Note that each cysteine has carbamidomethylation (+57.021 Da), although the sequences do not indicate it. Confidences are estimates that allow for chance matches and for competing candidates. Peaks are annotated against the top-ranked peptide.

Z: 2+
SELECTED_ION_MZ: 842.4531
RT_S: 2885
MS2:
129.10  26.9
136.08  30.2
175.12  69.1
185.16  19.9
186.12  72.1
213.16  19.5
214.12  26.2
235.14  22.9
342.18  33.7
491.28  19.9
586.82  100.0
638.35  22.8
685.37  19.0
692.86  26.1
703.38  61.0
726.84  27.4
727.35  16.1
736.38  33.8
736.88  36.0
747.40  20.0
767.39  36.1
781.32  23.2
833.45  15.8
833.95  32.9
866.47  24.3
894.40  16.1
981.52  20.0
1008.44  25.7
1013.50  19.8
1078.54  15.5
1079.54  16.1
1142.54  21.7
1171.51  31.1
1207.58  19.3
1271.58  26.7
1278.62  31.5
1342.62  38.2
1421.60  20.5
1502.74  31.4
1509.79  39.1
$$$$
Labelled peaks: 586.82 = y10++, 175.12 = y1+, 703.38 = y6+, 1509.79 = b14+, 736.88 = y13++ 13C, 736.38 = y13++, 692.86 = y12++, 981.52 = b9+, 185.16 = a2+, 213.16 = b2+, 685.37 = y6-H2O+, 833.45 = precursor-H2O++
ID: IVSPDLQLDASVRDR (confidence 90%)
Modifications: none; Chemical formula: C71H122N22O25; Explained intensity: 38%; Protein match: Titin (Ttn, A2ASS6); Protein positions: 18308-18322; Neutral mass: 1682.892 Da; Residues whose order the peaks leave open: I1-V2, P4-D5, L6-D9, A10-D14
Likely co-fragmented peptide: NVQAEEM[+15.9949]VEFSSGLK, charge 2, m/z 842.40; its peaks: 214.12 = b2+, 342.18 = b3+, 491.28 = y5+, 638.35 = y6+, 767.39 = y7+, 1013.50 = y9+, 1142.54 = y10+, 1271.58 = y11+, 1342.62 = y12+

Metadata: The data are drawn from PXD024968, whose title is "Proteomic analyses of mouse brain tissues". Species sampled: Mus musculus. Peptides were produced with trypsin as the protease. Spectra were recorded on Q Exactive HF using HCD fragmentation.